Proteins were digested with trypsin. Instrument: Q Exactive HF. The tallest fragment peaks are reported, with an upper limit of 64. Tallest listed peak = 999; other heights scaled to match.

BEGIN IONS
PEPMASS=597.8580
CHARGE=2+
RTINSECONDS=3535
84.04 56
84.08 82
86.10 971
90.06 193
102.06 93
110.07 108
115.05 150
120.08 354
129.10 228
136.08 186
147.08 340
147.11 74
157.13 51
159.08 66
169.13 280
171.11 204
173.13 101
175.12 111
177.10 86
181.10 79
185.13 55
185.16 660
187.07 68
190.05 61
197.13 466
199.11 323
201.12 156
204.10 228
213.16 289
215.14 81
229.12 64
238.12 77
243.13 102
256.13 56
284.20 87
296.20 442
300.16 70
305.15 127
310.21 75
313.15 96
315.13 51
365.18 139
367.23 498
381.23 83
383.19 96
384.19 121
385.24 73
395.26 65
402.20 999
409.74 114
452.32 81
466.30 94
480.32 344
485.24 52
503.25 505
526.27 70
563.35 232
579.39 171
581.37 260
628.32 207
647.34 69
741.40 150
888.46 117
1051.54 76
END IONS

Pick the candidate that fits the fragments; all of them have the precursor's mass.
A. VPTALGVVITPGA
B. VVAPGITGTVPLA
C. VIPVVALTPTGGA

Answer: C
Matching b and y ions: 3 for A, 2 for B and 9 for C.

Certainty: secure
Ion assignments:
| m/z | ion |
|---|---|
| 402.20 | y5 |
| 86.10 | imm L/I |
| 185.16 | a2 |
| 503.25 | y6 |
| 367.23 | internal PVVA |
| 296.20 | internal PVV |
| 480.32 | internal PVVAL |
| 147.08 | y2 |
| 213.16 | b2 |
| 581.37 | internal PVVALT |
| 204.10 | y3 |
| 90.06 | y1 |
| 579.39 | b6 |
| 305.15 | y4 |
| 384.19 | y5-H2O |
| 313.15 | internal PTGG |
| 284.20 | internal VAL |
| 238.12 | internal PTG-H2O |
| 310.21 | b3 |
| 385.24 | internal VALT |
| 300.16 | internal TPT |
| 256.13 | internal PTG |
| 485.24 | y6-H2O |